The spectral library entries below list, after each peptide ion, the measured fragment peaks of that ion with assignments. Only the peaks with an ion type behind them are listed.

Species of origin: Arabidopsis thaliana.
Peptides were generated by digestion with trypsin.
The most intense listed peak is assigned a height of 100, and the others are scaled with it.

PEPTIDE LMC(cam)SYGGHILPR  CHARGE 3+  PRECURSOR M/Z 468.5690
(158.09 14) = y1-17;
(175.12 99) = y1;
(217.14 91) = a2;
(245.13 17) = b2;
(255.15 14) = y2-17;
(272.17 60) = y2;
(375.22 16) = y7^2+;
(385.25 43) = y3;
(456.76 41) = y8^2+;
(498.34 39) = y4;
(500.27 60) = y9^2+;
(571.77 23) = y10-17^2+;
(580.29 100) = y10^2+;
(635.40 21) = y5;
(645.81 15) = y11^2+;
(646.30 15) = y11^2+ M+1;
(692.42 26) = y6;
(749.44 98) = y7;
(912.50 48) = y8;
(999.53 50) = y9
Chance of being right: 0.99

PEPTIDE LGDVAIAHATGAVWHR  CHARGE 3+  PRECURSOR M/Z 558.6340
(171.11 24) = b2;
(175.12 21) = y1;
(209.10 11) = AH internal;
(215.10 10) = DV internal;
(272.12 17) = GDV internal;
(286.14 37) = b3;
(343.16 15) = GDVA internal;
(517.77 36) = y9^2+;
(553.29 16) = y10^2+;
(645.35 81) = y12^2+;
(694.88 24) = y13^2+;
(752.39 47) = y14^2+;
(780.90 100) = y15^2+;
(826.42 43) = y7;
(897.46 50) = y8;
(1034.53 22) = y9;
(1105.55 21) = y10
Chance of being right: 0.99